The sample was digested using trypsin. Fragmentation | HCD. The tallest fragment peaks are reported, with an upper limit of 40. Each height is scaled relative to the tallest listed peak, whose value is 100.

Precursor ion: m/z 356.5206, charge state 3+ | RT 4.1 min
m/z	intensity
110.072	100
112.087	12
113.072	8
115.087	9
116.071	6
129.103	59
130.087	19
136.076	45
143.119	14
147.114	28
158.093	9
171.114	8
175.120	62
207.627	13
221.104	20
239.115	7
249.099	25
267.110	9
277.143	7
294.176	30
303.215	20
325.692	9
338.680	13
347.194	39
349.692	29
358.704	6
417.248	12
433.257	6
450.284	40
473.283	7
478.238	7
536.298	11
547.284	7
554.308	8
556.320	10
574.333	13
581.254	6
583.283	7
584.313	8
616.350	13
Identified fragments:
175.120: y1 +R
303.215: y2 +K
547.284: y4 +DE
158.093: y1-NH3
207.627: y3-H2O++
112.087: Imm-R-NH3
136.076: Imm-Y
Candidates, best first:
- KAGTYDEKR (fairly high)
Chemical formula: C45H74N14O16
Calculated mass: 1066.5407 Da
Error: -0.7 ppm
Explained intensity: 22%
Bond coverage: 3 of 8
Measured neutral mass: 1066.540 Da
Residues the ladder does not order: K1-Y5, D6-E7